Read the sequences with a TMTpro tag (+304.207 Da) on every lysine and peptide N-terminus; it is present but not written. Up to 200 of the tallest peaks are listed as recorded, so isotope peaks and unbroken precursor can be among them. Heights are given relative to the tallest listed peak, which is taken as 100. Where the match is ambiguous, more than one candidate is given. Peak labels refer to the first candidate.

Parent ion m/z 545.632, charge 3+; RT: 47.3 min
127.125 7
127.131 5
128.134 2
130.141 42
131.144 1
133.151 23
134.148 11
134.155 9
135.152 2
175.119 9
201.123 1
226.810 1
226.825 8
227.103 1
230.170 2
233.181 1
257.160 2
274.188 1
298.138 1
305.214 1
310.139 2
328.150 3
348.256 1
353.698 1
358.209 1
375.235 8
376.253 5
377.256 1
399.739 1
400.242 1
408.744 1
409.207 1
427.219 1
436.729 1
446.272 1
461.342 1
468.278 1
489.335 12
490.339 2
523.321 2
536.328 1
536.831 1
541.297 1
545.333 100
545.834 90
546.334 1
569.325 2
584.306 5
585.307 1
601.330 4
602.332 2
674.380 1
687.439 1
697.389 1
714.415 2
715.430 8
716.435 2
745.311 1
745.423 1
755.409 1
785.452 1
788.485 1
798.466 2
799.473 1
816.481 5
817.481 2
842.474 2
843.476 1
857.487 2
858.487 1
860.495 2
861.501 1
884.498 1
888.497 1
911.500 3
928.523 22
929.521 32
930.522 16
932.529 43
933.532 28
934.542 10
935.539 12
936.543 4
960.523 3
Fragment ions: 175.119 y1 | 375.235 y3 | 446.272 y4 | 674.380 y6 | 745.423 y7 | 842.474 y8 | 584.306 y11^2 | 468.278 b1 | 569.325 b2 | 353.698 b3^2 | 358.209 y3-NH3 | 911.500 y9-H2O | 436.729 b5-H2O^2 | 298.138 int. PAE | 305.214 cleaved tag | 127.125 reporter | 127.131 reporter | 128.134 reporter | 130.141 reporter | 131.144 reporter | 133.151 reporter | 134.148 reporter | 134.155 reporter | 135.152 reporter | 843.476 y8 iso1
Peptide: YTHSPAEVASLR 99%
Elemental formula: C66[13C]7H116N18[15N]2O22; Monoisotopic mass: 1633.8749 Da; Explained intensity: 23%; Bond coverage: 9 of 11; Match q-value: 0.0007; Observed mass: 1633.874 Da; Stretches of unproven order: E7-V8, S10-L11

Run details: The peptides come from proteins digested with trypsin. Which instrument? Orbitrap Fusion Lumos.